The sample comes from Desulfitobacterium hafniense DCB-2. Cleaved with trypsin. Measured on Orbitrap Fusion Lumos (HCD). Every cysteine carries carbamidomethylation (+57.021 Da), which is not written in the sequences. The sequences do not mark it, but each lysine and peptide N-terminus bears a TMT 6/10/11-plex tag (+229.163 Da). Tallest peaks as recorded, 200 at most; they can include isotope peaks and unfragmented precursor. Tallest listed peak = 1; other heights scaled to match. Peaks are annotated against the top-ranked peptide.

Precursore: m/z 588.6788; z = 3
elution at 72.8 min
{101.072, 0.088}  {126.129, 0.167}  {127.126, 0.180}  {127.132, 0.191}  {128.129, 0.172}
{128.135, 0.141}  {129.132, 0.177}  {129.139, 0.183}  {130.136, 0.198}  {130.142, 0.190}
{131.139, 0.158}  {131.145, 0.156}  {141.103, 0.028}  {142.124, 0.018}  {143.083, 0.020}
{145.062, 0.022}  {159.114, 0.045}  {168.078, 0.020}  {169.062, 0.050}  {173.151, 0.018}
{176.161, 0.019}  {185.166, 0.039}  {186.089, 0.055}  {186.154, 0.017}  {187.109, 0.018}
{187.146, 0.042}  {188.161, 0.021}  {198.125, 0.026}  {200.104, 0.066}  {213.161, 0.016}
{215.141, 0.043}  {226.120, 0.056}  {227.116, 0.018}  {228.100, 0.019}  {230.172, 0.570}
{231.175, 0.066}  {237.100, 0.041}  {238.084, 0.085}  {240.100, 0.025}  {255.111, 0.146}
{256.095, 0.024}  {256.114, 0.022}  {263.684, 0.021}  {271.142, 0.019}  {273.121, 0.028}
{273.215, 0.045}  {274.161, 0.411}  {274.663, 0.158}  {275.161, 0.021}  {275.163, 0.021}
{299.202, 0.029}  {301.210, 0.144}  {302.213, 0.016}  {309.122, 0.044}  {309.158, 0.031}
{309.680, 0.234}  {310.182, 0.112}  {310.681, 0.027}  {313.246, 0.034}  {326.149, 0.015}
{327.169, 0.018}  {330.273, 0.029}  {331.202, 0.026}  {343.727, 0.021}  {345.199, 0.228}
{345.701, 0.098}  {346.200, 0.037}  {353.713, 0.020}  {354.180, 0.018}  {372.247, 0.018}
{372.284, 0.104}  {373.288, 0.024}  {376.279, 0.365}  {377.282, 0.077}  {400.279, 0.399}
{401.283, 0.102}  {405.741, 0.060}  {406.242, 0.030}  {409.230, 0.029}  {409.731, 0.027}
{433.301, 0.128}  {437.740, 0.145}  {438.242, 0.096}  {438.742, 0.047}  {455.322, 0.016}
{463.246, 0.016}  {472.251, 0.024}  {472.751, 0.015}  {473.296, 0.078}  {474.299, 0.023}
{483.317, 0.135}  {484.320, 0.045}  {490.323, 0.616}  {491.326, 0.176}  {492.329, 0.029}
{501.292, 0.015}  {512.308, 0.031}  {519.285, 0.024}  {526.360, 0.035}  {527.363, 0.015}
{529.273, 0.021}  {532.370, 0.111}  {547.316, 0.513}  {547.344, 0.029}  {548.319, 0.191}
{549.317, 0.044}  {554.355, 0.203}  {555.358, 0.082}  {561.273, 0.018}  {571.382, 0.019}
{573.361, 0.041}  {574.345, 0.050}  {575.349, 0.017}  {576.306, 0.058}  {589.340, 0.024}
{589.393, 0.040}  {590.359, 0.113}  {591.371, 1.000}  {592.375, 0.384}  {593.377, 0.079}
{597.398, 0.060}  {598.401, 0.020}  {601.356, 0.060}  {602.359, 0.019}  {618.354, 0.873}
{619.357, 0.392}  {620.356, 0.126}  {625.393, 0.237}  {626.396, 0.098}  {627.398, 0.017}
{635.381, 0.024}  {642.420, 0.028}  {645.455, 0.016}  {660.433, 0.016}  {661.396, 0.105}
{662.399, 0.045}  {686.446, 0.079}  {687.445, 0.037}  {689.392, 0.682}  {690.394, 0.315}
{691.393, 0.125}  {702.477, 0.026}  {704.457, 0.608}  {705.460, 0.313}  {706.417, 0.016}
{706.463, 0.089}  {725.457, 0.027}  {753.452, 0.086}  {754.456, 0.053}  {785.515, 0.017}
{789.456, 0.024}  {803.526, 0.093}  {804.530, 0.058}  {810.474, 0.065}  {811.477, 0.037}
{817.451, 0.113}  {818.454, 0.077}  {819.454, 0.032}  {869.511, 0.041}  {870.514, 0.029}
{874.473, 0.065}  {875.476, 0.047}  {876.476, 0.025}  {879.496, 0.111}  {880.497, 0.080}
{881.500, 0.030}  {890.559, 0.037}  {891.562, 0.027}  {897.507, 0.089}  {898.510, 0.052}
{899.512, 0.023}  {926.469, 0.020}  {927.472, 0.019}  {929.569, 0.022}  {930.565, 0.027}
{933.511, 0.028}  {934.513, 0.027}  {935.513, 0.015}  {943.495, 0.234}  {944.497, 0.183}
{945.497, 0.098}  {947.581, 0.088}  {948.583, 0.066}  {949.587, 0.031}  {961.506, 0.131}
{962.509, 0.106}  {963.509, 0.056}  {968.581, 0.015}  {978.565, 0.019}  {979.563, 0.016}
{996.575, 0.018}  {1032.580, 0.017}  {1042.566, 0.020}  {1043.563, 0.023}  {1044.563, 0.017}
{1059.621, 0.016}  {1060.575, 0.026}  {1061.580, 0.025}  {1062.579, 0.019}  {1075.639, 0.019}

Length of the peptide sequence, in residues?
Residue count: 13.

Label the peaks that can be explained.
y1 +K at 376.279; y2 +N at 490.323; y3 +T at 591.371; y4 +L at 704.457; y5 +V at 803.526; y6 +S at 890.559; y7 +G at 947.581; y8 +Q at 1075.639; b1 +A at 301.210; b2 +V at 400.279; b3 +M(ox) at 547.316; b4 +A at 618.354; b5 +A at 689.392; b6 +Q at 817.451; b7 +G at 874.473; b8 +S at 961.506; b9 +V at 1060.575; y2-NH3 at 473.296; y3-H2O at 573.361; y3-NH3 at 574.345; y4-H2O at 686.446; y4-H2O 2+ at 343.727; y5-H2O at 785.515; y7-H2O at 929.569; b3-CH4SO at 483.317; b4-CH4SO at 554.355; b5-CH4SO at 625.393; b6-CH4SO at 753.452; b7-CH4SO at 810.474; b8-CH4SO at 897.507; b8-H2O at 943.495; b9-CH4SO at 996.575; b9-H2O at 1042.566; a1 at 273.215; a2 at 372.284; a4 at 590.359; a5 at 661.396; a6 at 789.456; a8 at 933.511; a9 at 1032.580; int(AA) at 143.083; int(GS) at 145.062; int(SV-CO) at 159.114; int(VL-CO) at 185.166; int(QG) at 186.089; int(SV) at 187.109; int(LT-CO) at 187.146; int(AQ) at 200.104; int(VL) at 213.161; int(LT) at 215.141; int(QGS-H2O) at 255.111; int(AAQ) at 271.142; int(QGS) at 273.121; imm(Q) at 101.072; tag ion at 230.172; reporter ion at 126.129; reporter ion at 127.126; reporter ion at 127.132; reporter ion at 128.129; reporter ion at 128.135; reporter ion at 129.132; reporter ion at 129.139; reporter ion at 130.136; reporter ion at 130.142; reporter ion at 131.139; reporter ion at 131.145; tag ion iso1 at 231.175; int(QGS-H2O) iso1 at 256.114; b1 iso1 at 302.213; a2 iso1 at 373.288; y1 iso1 at 377.282; b2 iso1 at 401.283; y2-NH3 iso1 at 474.299; b3-CH4SO iso1 at 484.320; y2 iso1 at 491.326; y2 iso2 at 492.329; b3 iso1 at 548.319; b3 iso2 at 549.317; b4-CH4SO iso1 at 555.358; y3-NH3 iso1 at 575.349; y3 iso1 at 592.375; y3 iso2 at 593.377; b4 iso1 at 619.357; b4 iso2 at 620.356; b5-CH4SO iso1 at 626.396; b5-CH4SO iso2 at 627.398; a5 iso1 at 662.399; y4-H2O iso1 at 687.445; b5 iso1 at 690.394; b5 iso2 at 691.393; y4 iso1 at 705.460; y4 iso2 at 706.463; b6-CH4SO iso1 at 754.456; y5 iso1 at 804.530; b7-CH4SO iso1 at 811.477; b6 iso1 at 818.454; b6 iso2 at 819.454; b7 iso1 at 875.476; b7 iso2 at 876.476; y6 iso1 at 891.562; b8-CH4SO iso1 at 898.510; b8-CH4SO iso2 at 899.512; a8 iso1 at 934.513; a8 iso2 at 935.513; b8-H2O iso1 at 944.497; b8-H2O iso2 at 945.497; y7 iso1 at 948.583; y7 iso2 at 949.587; b8 iso1 at 962.509; b8 iso2 at 963.509; b9-H2O iso1 at 1043.563; b9-H2O iso2 at 1044.563; b9 iso1 at 1061.580; b9 iso2 at 1062.579

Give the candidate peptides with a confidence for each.
AVM(ox)AAQGSVLTNK
Assignment confidence: very high

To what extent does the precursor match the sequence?
The theoretical value, m/z 588.6745, yields a relative error of +7.3 ppm.

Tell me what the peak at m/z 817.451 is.
At m/z 817.451: b6, corresponding to the first 6 residues (AVMAAQ), charge 1+.

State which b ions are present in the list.
b1, b2, b3, b4, b5, b6, b7, b8 and b9.

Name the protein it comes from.
Serine hydroxymethyltransferase (glyA, B8FZ69), residues 42 to 54.